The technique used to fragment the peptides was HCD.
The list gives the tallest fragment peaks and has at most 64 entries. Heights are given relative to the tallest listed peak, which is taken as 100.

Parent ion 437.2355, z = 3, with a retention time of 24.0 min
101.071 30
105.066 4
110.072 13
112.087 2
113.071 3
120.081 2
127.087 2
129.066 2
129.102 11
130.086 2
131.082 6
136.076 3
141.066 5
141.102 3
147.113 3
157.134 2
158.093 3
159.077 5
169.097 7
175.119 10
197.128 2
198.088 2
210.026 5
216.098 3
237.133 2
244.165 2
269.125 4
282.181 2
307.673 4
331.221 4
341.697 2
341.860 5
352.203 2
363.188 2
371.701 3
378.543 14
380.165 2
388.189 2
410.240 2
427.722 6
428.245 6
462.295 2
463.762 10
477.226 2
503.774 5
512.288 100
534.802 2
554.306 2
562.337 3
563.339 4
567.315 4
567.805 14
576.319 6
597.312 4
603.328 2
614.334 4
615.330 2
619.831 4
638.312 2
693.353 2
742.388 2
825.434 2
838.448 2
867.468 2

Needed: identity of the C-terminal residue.
Residue: arginine (R).

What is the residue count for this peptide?
Residue count: 12.

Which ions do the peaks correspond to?
y9++	512.288
Q immonium	101.071
y10-NH3++	567.805
y1	175.119
y8++	463.762
int PA	169.097
y10++	576.319
y7++	428.245
a2	131.082
b2-H2O	141.066
y9-NH3++	503.774
y9+++	341.860
b2	159.077
b3-H2O	269.125
y2	331.221
y5++	307.673
y5-NH3	597.312
y11++	619.831
y10-H2O++	567.315
y5	614.334
int PA-CO	141.102
int SQ	216.098
y6++	371.701
y1-NH3	158.093
y6-NH3++	363.188
y6	742.388
int SQ-H2O	198.088
int PAL	282.181
int QPAL	410.240
R-NH3 immonium	112.087
y7-NH3	838.448

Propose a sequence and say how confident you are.
ASQPALQGPERR 99%